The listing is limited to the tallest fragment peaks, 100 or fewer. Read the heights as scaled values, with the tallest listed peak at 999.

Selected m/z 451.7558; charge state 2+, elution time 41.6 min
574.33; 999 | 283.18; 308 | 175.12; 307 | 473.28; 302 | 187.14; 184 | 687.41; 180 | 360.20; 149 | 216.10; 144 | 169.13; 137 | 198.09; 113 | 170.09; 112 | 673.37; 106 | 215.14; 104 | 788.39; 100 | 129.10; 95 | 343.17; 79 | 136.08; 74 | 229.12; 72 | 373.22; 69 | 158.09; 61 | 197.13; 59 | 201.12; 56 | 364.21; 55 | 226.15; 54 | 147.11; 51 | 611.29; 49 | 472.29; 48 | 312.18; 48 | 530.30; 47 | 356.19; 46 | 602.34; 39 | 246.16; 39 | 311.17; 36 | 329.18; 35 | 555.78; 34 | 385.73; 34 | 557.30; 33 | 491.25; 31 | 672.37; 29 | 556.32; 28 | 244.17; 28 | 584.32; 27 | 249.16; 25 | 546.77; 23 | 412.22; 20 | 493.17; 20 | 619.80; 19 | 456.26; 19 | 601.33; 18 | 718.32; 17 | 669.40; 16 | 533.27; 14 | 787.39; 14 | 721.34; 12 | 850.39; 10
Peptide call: GGTITINAR
Posterior probability: 0.99
Next best: none in contention
Monoisotopic mass: 901.4981 Da | Precursor error: -1.2 ppm | Share of listed intensity explained: 61% | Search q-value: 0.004 | Neutral mass: 901.497 Da | Termini: one end was not made by the enzyme | Stretches of unproven order: G1-T3
What each peak is: y_5 = 574.33, y_1 = 175.12, y_4 = 473.28, int TI-CO = 187.14, y_6 = 687.41, y_3 = 360.20, b_3 = 216.10, b_3-H2O = 198.09, int TI = 215.14, y_3-NH3 = 343.17, y_1-NH3 = 158.09, int TI-H2O = 197.13, y_2 = 246.16, b_4-H2O = 311.17, b_4 = 329.18, y_7-H2O++ = 385.73, y_5-NH3 = 557.30, y_5-H2O = 556.32, b_5-H2O = 412.22, y_4-NH3 = 456.26, y_6-H2O = 669.40

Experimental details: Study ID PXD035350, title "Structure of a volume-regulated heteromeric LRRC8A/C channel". The study's record names Homo sapiens and Mus musculus. Digest: trypsin. Measurements were performed with Orbitrap Exploris 480 as the instrument.